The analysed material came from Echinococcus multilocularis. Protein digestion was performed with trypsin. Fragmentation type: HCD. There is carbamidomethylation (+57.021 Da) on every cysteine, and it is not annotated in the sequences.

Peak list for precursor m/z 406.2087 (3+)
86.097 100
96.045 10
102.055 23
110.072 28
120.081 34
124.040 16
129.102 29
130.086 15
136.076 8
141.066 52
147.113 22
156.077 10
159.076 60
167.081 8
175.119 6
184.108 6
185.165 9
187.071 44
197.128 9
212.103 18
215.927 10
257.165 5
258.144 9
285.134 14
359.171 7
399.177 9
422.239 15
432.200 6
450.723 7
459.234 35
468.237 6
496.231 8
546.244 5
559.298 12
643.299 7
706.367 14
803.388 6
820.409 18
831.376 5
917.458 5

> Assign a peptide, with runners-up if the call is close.
GELPNFHFQK
Confidence: near certain
Competing matches: n/a

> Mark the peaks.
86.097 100 imm. L/I
96.045 10 ?
102.055 23 imm. E
110.072 28 imm. H
120.081 34 imm. F
124.040 16 ?
129.102 29 y1-H2O
130.086 15 y1-NH3
136.076 8 ?
141.066 52 ?
147.113 22 y1
156.077 10 ?
159.076 60 a2
167.081 8 ?
175.119 6 ?
184.108 6 internal PN-CO
185.165 9 ?
187.071 44 b2
197.128 9 ?
212.103 18 internal PN
215.927 10 ?
257.165 5 ?
258.144 9 y2-NH3
285.134 14 internal FH
359.171 7 internal PNF
399.177 9 internal NFH
422.239 15 y3
432.200 6 internal FHF
450.723 7 y7-NH3^2
459.234 35 y7^2
468.237 6 ?
496.231 8 internal PNFH
546.244 5 internal NFHF
559.298 12 y4
643.299 7 internal PNFHF
706.367 14 y5
803.388 6 y6-NH3
820.409 18 y6
831.376 5 ?
917.458 5 y7

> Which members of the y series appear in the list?
y1, y3, y4, y5, y6 and y7.

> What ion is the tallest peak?
You are looking at imm. L/I at m/z 86.097, which corresponds to the immonium ion of leucine or isoleucine.